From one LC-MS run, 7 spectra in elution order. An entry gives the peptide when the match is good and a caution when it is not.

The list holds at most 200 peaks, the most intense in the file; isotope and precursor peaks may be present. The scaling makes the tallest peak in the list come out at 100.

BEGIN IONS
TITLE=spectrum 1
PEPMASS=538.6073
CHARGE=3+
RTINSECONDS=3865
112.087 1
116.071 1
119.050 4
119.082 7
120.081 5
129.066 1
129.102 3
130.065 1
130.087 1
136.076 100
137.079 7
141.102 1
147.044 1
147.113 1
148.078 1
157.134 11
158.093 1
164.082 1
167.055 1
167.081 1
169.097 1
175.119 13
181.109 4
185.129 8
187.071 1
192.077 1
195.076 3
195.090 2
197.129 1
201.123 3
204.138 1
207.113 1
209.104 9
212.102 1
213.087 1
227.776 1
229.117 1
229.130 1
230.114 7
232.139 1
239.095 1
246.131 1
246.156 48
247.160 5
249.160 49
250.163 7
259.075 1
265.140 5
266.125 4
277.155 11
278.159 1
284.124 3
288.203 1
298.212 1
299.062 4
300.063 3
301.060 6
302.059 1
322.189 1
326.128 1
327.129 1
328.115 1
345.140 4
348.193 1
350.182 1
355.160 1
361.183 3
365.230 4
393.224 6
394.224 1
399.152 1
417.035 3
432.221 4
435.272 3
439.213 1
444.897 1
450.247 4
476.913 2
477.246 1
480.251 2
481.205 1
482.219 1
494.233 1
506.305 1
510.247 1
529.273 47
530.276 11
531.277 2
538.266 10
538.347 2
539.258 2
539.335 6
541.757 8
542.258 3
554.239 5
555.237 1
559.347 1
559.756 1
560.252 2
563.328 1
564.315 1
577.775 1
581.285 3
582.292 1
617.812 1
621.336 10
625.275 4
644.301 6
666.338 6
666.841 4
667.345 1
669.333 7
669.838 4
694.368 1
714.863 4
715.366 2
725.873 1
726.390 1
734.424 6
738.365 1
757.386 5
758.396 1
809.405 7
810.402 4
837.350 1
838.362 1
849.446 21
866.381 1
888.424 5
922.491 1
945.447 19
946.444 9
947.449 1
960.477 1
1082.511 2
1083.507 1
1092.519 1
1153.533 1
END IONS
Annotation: 175.119 = y1 +R | 246.156 = y2 +A | 361.183 = y3 +D | 432.221 = y4 +A | 529.273 = y5 +P | 265.140 = y5++ | 644.301 = y6 +D | 757.386 = y7 +I | 888.424 = y8 +M | 945.447 = y9 +G | 1082.511 = y10 +H | 541.757 = y10++ | 1153.533 = y11 +A | 669.333 = y13++ +AI | 725.873 = y14++ +L | 277.155 = b2 +YL | 348.193 = b3 +A | 726.390 = b7 | 158.093 = y1-NH3 | 229.130 = y2-NH3 | 249.160 = a2 | 141.102 = int(PA-CO) | 157.134 = int(LA-CO) | 169.097 = int(PA) | 181.109 = int(AH-CO) | 185.129 = int(LA) | 187.071 = int(AD) | 201.123 = int(ID-CO) | 209.104 = int(AH) | 213.087 = int(DP) | 229.117 = int(ID) | 266.125 = int(AHG) | 284.124 = int(DPA) | 298.212 = int(LAI) | 322.189 = int(IAH) | 326.128 = int(HGM) | 355.160 = int(PADA) | 393.224 = int(AIAH) | 399.152 = int(DPAD) | 439.213 = int(HGMI) | 112.087 = R-NH3 immonium | 136.076 = Y immonium | 137.079 = Y immonium isotope | 247.160 = y2 isotope | 250.163 = a2 isotope | 278.159 = b2 isotope | 394.224 = int(AIAH) isotope | 530.276 = y5 isotope | 531.277 = y5 2nd isotope | 542.258 = y10++ isotope | 669.838 = y13++ isotope | 758.396 = y7 isotope | 946.444 = y9 isotope | 947.449 = y9 2nd isotope | 1083.507 = y10 isotope
Best match: YLAIAHGMIDPADAR
Probability: 0.99
Other possibilities: -
Calculated monoisotopic mass: 1612.8032 Da
Error: -1.9 ppm
Explained intensity: 68%
Organism: Paracoccus denitrificans
Precursor neutral mass: 1612.800 Da

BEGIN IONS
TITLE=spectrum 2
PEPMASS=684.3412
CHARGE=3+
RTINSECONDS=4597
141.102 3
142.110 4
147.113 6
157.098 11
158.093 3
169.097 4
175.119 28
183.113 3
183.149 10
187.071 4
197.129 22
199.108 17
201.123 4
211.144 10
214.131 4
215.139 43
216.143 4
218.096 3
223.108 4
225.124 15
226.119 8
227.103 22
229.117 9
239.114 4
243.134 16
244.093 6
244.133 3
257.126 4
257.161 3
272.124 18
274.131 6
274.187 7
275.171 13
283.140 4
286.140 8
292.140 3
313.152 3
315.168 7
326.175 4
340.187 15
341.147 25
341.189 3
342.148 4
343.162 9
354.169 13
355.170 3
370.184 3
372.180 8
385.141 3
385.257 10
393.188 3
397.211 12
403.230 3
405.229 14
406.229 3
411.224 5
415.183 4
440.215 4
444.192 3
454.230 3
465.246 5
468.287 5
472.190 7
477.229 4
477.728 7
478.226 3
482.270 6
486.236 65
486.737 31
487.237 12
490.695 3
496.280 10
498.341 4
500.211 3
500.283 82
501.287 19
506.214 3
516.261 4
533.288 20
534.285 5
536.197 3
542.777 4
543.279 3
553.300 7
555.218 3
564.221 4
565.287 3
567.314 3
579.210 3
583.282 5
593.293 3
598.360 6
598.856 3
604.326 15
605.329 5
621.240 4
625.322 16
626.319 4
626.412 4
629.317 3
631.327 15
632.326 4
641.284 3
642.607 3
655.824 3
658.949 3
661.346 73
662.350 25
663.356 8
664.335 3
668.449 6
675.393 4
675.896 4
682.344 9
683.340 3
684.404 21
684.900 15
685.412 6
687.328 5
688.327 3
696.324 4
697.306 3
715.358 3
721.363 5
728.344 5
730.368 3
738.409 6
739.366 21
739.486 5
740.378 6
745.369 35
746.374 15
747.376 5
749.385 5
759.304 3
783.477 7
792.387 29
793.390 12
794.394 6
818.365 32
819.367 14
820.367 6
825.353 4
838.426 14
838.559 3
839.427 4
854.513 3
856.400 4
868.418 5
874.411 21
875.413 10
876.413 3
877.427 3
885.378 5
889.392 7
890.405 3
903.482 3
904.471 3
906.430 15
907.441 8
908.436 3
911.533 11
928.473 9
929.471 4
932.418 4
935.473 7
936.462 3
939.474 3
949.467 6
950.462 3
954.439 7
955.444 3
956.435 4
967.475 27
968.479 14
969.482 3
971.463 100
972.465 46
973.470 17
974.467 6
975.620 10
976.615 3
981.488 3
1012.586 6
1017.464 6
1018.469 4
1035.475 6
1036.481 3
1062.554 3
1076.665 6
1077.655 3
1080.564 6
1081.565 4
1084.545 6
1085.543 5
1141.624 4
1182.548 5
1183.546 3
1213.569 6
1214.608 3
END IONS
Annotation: 147.113 = y1 +K | 275.171 = y3 +GA | 403.230 = y4 +Q | 500.283 = y5 +P | 631.327 = y6 +M | 745.369 = y7 +N | 874.411 = y8 +E | 971.463 = y9 +P | 486.236 = y9++ | 1084.545 = y10 +L | 542.777 = y10++ | 157.098 = b2 +VG | 272.124 = b3 +D | 343.162 = b4 +A | 440.215 = b5 +P | 553.300 = b6 +L | 682.344 = b7 +E | 739.366 = b8 +G | 838.426 = b9 +V | 967.475 = b10 +E | 1080.564 = b11 +L | 201.123 = y2-NH3 | 257.161 = y3-H2O | 728.344 = y7-NH3 | 856.400 = y8-H2O | 954.439 = y9-NH3 | 477.229 = y9-H2O++ | 664.335 = b7-H2O | 949.467 = b10-H2O | 1062.554 = b11-H2O | 315.168 = a4 | 939.474 = a10 | 141.102 = int(AP-CO) | 169.097 = int(AP) | 183.149 = int(PL-CO) | 187.071 = int(DA) | 199.108 = int(PE-CO) | 211.144 = int(PL) | 215.139 = int(LE-CO) | 225.124 = int(LE-H2O) | 226.119 = int(PQ) | 227.103 = int(PE) | 229.117 = int(VE) | 243.134 = int(LE) | 244.093 = int(EN) | 257.126 = int(QGA) | 283.140 = int(PQG) | 286.140 = int(EGV) | 340.187 = int(PLE) | 341.147 = int(PEN) | 397.211 = int(DAPL) | 411.224 = int(APLE) | 415.183 = int(EGVE) | 454.230 = int(LPEN) | 472.190 = int(PENM) | 496.280 = int(PLEGV) | 625.322 = int(PLEGVE) | 216.143 = int(LE-CO) isotope | 341.189 = int(PLE) isotope | 342.148 = int(PEN) isotope | 486.737 = y9++ isotope | 487.237 = y9++ 2nd isotope | 501.287 = y5 isotope | 543.279 = y10++ isotope | 626.319 = int(PLEGVE) isotope | 632.326 = y6 isotope | 746.374 = y7 isotope | 747.376 = y7 2nd isotope | 839.427 = b9 isotope | 875.413 = y8 isotope | 876.413 = y8 2nd isotope | 950.462 = b10-H2O isotope | 955.444 = y9-NH3 isotope | 968.479 = b10 isotope | 969.482 = b10 2nd isotope | 972.465 = y9 isotope | 973.470 = y9 2nd isotope | 974.467 = y9 3rd isotope | 1081.565 = b11 isotope | 1085.543 = y10 isotope
Best match: VGDAPLEGVELPENMPQGAK
Probability: 0.99
Other possibilities: -
Calculated monoisotopic mass: 2050.0041 Da
Error: -1.1 ppm
Explained intensity: 56%
Organism: Paracoccus denitrificans
Precursor neutral mass: 2050.002 Da

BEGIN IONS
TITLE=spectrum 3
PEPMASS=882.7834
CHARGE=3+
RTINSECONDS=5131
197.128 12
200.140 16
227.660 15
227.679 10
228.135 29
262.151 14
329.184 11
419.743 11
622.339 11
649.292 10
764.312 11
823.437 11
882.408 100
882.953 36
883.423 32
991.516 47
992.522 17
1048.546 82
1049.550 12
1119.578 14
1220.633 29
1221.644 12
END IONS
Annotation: 823.437 = y7 | 991.516 = y9 +PA | 1048.546 = y10 +G | 1119.578 = y11 +A | 1220.633 = y12 +T | 228.135 = b2 +NL | 329.184 = b3 +T | 200.140 = a2 | 992.522 = y9 isotope | 1049.550 = y10 isotope | 1221.644 = y12 isotope
Best match: NLTSQSPEALAGSAVTAGPAYATIEAR
Probability: 0.90
Other possibilities: -
Calculated monoisotopic mass: 2645.3297 Da
Error: -0.5 ppm
Explained intensity: 52%
Organism: Paracoccus denitrificans
Precursor neutral mass: 2645.328 Da

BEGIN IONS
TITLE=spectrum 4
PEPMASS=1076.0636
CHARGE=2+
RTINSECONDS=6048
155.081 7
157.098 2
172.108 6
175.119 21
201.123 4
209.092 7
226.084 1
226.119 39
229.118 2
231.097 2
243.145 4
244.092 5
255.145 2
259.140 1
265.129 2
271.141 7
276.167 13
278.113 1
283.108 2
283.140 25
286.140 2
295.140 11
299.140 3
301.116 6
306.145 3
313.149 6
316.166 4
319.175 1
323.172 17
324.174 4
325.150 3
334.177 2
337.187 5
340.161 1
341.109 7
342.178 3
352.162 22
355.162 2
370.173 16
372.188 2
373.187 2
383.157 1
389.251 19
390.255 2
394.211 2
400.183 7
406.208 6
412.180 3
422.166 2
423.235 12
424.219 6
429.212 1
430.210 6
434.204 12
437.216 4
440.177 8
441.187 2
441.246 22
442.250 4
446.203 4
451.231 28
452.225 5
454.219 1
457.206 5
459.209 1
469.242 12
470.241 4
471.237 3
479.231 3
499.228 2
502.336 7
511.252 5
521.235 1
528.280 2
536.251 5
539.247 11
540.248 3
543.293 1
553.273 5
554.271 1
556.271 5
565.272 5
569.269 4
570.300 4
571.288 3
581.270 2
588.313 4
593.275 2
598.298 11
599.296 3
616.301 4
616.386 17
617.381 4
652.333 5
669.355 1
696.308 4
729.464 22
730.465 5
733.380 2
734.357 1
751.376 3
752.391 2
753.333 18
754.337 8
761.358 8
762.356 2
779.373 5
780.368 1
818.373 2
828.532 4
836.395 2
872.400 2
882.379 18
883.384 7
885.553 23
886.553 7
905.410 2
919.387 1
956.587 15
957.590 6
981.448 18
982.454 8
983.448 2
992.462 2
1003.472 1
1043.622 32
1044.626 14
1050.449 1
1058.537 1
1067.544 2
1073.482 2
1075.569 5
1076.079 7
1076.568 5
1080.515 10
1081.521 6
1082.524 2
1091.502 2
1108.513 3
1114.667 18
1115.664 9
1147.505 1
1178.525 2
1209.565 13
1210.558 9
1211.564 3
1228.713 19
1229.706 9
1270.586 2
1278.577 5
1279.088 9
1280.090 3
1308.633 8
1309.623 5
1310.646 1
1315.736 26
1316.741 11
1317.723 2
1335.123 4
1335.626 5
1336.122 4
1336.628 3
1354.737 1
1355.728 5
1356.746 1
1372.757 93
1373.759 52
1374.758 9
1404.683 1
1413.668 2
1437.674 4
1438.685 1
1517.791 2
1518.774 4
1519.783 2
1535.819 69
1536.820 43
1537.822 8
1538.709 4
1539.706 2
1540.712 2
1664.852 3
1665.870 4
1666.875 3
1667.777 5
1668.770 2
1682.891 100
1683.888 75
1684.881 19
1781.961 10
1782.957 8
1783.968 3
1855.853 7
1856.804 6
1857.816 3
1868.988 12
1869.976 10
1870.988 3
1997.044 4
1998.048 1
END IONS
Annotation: 175.119 = y1 +R | 276.167 = y2 +T | 389.251 = y3 +I | 502.336 = y4 +I | 729.464 = y6 +IN | 828.532 = y7 +V | 885.553 = y8 +G | 956.587 = y9 +A | 1043.622 = y10 +S | 1114.667 = y11 +A | 1228.713 = y12 +N | 1315.736 = y13 +S | 1372.757 = y14 +G | 1535.819 = y15 +Y | 1682.891 = y16 +F | 1781.961 = y17 +V | 1868.988 = y18 +S | 1997.044 = y19 +Q | 155.081 = b2 +GP | 283.140 = b3 +Q | 370.173 = b4 +S | 469.242 = b5 +V | 779.373 = b7 +FY | 836.395 = b8 +G | 1108.513 = b11 +SNA | 259.140 = y2-NH3 | 1354.737 = y14-H2O | 1355.728 = y14-NH3 | 1665.870 = y16-NH3 | 265.129 = b3-H2O | 352.162 = b4-H2O | 451.231 = b5-H2O | 598.298 = b6-H2O | 761.358 = b7-H2O | 905.410 = b9-H2O | 255.145 = a3 | 342.178 = a4 | 441.246 = a5 | 751.376 = a7 | 1067.544 = p-NH3++ | 226.119 = int(PQ) | 295.140 = int(PQS-H2O) | 313.149 = int(PQS) | 316.166 = int(SVF-H2O) | 334.177 = int(SVF) | 422.166 = int(YGSN) | 390.255 = y3 isotope | 442.250 = a5 isotope | 470.241 = b5 isotope | 599.296 = b6-H2O isotope | 730.465 = y6 isotope | 762.356 = b7-H2O isotope | 886.553 = y8 isotope | 957.590 = y9 isotope | 1044.626 = y10 isotope | 1115.664 = y11 isotope | 1229.706 = y12 isotope | 1316.741 = y13 isotope | 1373.759 = y14 isotope | 1374.758 = y14 2nd isotope | 1536.820 = y15 isotope | 1537.822 = y15 2nd isotope | 1666.875 = y16-NH3 isotope | 1683.888 = y16 isotope | 1684.881 = y16 2nd isotope | 1782.957 = y17 isotope | 1783.968 = y17 2nd isotope | 1869.976 = y18 isotope | 1870.988 = y18 2nd isotope | 1998.048 = y19 isotope
Best match: GPQSVFYGSNASAGVINIITR
Probability: 0.99
Other possibilities: -
Calculated monoisotopic mass: 2150.1120 Da
Error: +0.3 ppm
Explained intensity: 66%
Organism: Paracoccus denitrificans
Precursor neutral mass: 2150.113 Da
Likely also present: VGNEGVITVEENKGMETEVEVVEGMQFDR/3 at m/z 1075.51, with 157.098 = b2 | 271.141 = b3 | 400.183 = b4 | 437.216 = y3 | 457.206 = b5 | 556.271 = b6 | 565.272 = y4 | 669.355 = b7 | 753.333 = y6 | 882.379 = y7 | 981.448 = y8 | 1080.515 = y9 | 1209.565 = y10 | 1308.633 = y11 | 1437.674 = y12 | 1538.709 = y13

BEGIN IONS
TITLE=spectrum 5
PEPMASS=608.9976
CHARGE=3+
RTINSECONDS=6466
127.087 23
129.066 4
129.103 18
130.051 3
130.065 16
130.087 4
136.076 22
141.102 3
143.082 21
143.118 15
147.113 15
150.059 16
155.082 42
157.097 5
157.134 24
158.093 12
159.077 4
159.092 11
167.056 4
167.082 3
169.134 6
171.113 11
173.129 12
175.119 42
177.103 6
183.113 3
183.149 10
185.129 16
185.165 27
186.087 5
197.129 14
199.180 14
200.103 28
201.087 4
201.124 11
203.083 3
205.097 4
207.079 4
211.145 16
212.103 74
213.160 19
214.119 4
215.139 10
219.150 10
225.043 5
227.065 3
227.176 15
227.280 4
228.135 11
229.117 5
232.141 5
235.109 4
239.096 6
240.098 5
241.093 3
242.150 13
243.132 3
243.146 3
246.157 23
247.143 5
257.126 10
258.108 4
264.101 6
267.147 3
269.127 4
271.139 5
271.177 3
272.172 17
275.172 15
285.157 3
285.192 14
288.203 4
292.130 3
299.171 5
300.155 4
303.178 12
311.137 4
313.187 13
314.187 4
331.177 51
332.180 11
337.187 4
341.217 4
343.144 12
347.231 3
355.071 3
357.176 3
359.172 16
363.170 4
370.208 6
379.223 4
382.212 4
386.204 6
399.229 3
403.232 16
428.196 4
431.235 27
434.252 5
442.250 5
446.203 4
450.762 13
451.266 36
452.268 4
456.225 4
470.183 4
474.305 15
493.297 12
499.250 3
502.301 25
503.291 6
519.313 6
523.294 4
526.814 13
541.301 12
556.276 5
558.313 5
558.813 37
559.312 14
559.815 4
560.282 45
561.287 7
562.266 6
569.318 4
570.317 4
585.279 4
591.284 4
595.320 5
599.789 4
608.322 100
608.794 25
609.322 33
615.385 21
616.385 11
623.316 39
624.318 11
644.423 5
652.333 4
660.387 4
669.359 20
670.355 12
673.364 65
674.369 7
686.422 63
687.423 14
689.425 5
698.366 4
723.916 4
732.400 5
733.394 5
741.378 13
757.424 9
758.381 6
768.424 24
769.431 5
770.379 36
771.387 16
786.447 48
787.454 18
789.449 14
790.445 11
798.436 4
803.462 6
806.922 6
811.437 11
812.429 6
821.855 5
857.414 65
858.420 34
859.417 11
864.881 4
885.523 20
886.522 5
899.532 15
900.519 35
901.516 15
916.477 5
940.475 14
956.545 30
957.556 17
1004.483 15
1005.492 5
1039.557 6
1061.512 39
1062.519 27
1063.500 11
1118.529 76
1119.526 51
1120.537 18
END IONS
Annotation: 175.119 = y1 +R | 232.141 = y2 +G | 303.178 = y3 +A | 431.235 = y4 +Q | 560.282 = y5 +E | 673.364 = y6 +L | 337.187 = y6++ | 786.447 = y7 +I | 885.523 = y8 +V | 143.082 = b2 +AA | 200.103 = b3 +G | 313.187 = b4 +L | 541.301 = b6 +LD | 741.378 = b8 +AE | 812.429 = b9 +A | 940.475 = b10 +Q | 1039.557 = b11 +V | 158.093 = y1-NH3 | 434.252 = y8-H2O++ | 523.294 = b6-H2O | 285.192 = a4 | 242.150 = int(AGL) | 257.126 = int(QAG) | 299.171 = int(AQV) | 300.155 = int(LDA) | 341.217 = int(QVI) | 314.187 = b4 isotope | 561.287 = y5 isotope | 674.369 = y6 isotope | 787.454 = y7 isotope | 886.522 = y8 isotope
Best match: AAGLLDAEAQVILEQAGR
Probability: 0.99
Other possibilities: -
Calculated monoisotopic mass: 1823.9741 Da
Error: -1.7 ppm
Explained intensity: 19%
Organism: Paracoccus denitrificans
Precursor neutral mass: 1823.971 Da

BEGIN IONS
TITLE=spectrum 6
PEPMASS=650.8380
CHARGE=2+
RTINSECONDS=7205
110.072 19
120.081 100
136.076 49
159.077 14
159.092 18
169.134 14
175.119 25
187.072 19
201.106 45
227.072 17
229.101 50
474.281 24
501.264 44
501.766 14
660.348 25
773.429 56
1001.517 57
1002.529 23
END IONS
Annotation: 175.119 = y1 +R | 474.281 = y3 +WL | 660.348 = y5 +AD | 773.429 = y6 +L | 1001.517 = y8 +PM | 501.264 = y8++ | 187.072 = b2 +AD | 159.077 = a2 | 201.106 = int(PM-CO) | 229.101 = int(PM) | 159.092 = W immonium | 501.766 = y8++ isotope | 1002.529 = y8 isotope
Best match: ADLPMLADWLR
Probability: 0.99
Other possibilities: -
Calculated monoisotopic mass: 1299.6645 Da
Error: -2.4 ppm
Explained intensity: 67%
Organism: Paracoccus denitrificans
Precursor neutral mass: 1299.661 Da

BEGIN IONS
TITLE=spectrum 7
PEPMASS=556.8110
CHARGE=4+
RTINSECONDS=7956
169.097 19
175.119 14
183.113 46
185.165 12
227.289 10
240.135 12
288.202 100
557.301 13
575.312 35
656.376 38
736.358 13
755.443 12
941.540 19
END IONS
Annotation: 175.119 = y1 +R | 288.202 = y2 +L | 575.312 = y5 +TAD | 941.540 = y9 | 656.376 = y13++ | 755.443 = y7-H2O | 169.097 = int(PA)
Best match: EVDGGLQTIAVSLPAVVTADLR
Probability: 0.60
Other possibilities: something unlisted (prob. 0.40)
Precursor neutral mass: 2223.215 Da

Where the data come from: Sample source (organism): Paracoccus denitrificans PD1222. The study asks how marine Proteobacteria assimilate glyoxylate derived from glycolate, and proposes the β-hydroxyaspartate cycle. The proteome of Paracoccus denitrificans grown on glycolate was compared with growth on succinate, with four replicate cultures per carbon source. Sample conditions: strain: PD1222; material: cells; time: mid-exponential phase; extract: SDS lysate, tryptic peptides (SP3). The proteins had been digested by trypsin. Spectra from Q Exactive.